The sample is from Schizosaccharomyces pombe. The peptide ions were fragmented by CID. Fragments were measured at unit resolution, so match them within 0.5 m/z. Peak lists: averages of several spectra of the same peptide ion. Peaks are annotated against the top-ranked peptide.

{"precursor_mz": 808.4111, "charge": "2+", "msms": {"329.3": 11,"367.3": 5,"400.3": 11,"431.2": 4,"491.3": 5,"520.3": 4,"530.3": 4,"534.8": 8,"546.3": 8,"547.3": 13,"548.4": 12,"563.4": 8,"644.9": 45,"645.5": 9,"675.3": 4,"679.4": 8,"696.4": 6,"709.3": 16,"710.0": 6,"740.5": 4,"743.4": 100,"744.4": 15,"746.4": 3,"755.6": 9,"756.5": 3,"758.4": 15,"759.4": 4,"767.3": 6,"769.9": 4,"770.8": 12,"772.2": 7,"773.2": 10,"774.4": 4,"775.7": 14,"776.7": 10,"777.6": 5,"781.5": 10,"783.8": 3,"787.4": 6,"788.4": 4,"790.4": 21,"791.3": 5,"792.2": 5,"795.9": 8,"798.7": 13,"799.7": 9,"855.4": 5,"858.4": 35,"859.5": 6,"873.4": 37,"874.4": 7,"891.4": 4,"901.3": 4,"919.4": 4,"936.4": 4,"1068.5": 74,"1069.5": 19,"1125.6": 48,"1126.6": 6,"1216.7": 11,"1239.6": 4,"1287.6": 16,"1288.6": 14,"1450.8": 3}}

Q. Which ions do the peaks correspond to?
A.
329.3 → y3+
400.3 → y4+
547.3 → y5+
743.4 → y7+
858.4 → y8+
1068.5 → y10+
534.8 → y10++
1125.6 → y11+
563.4 → y11++
1288.6 → y12+
644.9 → y12++
709.3 → y13++
491.3 → b4+
758.4 → b7+
873.4 → b8+
1216.7 → b11+
1287.6 → b12+
740.5 → b7-H2O+
855.4 → b8-H2O+
520.3 → a5+
744.4 → y7+ M+1
759.4 → b7+ M+1
859.5 → y8+ M+1
874.4 → b8+ M+1
1126.6 → y11+ M+1

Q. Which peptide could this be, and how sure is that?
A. VVEYGPLDPVM[Oxidation]APGR 0.99

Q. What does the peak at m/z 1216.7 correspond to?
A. You are looking at b11+ at m/z 1216.7, which corresponds to the first 11 residues (VVEYGPLDPVM), charge 1+.

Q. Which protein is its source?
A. Presequence protease, mitochondrial (cym1, O42908), residues 295 to 309.

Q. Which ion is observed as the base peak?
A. The identity of the m/z 743.4 peak is y7+: the last 7 residues (PVMAPGR), charge 1+.

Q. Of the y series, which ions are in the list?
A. y3, y4, y5, y7, y8, y10, y11, y12 and y13.